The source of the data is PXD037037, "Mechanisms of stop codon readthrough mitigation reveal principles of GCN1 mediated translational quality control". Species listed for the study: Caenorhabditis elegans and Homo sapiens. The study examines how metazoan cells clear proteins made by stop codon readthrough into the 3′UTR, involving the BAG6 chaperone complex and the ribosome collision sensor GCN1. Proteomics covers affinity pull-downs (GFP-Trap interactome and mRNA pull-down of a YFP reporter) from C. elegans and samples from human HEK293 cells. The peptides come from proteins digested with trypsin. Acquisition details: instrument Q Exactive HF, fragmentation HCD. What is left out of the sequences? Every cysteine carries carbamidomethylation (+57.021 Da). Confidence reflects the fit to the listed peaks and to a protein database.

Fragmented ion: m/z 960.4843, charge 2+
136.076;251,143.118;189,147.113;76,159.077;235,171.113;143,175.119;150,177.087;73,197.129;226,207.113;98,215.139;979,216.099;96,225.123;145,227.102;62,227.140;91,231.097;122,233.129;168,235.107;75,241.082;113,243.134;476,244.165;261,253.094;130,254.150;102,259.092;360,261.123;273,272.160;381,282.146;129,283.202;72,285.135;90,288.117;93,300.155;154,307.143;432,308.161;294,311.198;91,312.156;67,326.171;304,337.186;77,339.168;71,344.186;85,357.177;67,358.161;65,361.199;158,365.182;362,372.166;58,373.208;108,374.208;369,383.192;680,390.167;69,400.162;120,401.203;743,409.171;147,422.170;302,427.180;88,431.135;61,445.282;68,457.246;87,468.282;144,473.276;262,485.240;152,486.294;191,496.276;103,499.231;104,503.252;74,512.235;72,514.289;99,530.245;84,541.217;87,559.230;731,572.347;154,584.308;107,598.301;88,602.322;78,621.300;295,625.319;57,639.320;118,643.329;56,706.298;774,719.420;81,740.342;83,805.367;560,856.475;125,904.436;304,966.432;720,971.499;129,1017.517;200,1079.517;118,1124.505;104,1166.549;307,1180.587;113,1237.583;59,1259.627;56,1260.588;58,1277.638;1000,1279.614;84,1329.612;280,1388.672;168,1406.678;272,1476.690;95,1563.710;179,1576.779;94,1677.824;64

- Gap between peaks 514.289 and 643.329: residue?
  For a gap of 129.040, the match is glutamate (E), with residue mass 129.043.

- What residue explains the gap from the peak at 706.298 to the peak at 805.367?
  Here the gap is 99.069, a match for valine (V) with its residue mass of 99.068.

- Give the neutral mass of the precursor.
  Computed: 1918.954 Da. Method: (m/z − 1.00728) × 2.

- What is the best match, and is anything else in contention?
  EITGIEPYLVVFHDCK (99%)

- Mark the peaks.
  136.076 Y immonium, 143.118 int GI-CO, 147.113 y1, 159.077 int TG, 171.113 int GI, 215.139 a2, 225.123 b2-H2O, 227.102 int EP, 233.129 int PY-CO, 243.134 b2, 253.094 int HD, 254.150 int ITG-H2O, 261.123 int PY, 272.160 int ITG, 282.146 int GIE-H2O, 285.135 int FH, 300.155 int GIE, 307.143 y2, 326.171 b3-H2O, 373.208 a4, 374.208 int PYL, 383.192 b4-H2O, 390.167 int EPY, 400.162 int FHD, 401.203 b4, 422.170 y3, 473.276 int PYLV, 486.294 a5, 496.276 b5-H2O, 499.231 int VFHD, 503.252 int IEPY, 514.289 b5, 541.217 y4-H2O, 559.230 y4, 572.347 int PYLVV, 625.319 b6-H2O, 639.320 y10 2+, 643.329 b6, 706.298 y5, 805.367 y6, 904.436 y7, 1017.517 y8, 1180.587 y9, 1259.627 y10-H2O, 1277.638 y10, 1388.672 y11-H2O, 1406.678 y11, 1576.779 y13, 1677.824 y14

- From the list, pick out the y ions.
  y1, y2, y3, y4, y5, y6, y7, y8, y9, y10, y11, y13 and y14.

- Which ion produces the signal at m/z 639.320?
  The peak at m/z 639.320 belongs to y10 2+, i.e. the last 10 residues (PYLVVFHDCK), charge 2+.

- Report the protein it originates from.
  Transthyretin-like protein 2 (ttr-2, P34500, Caenorhabditis elegans), residues 84 to 99.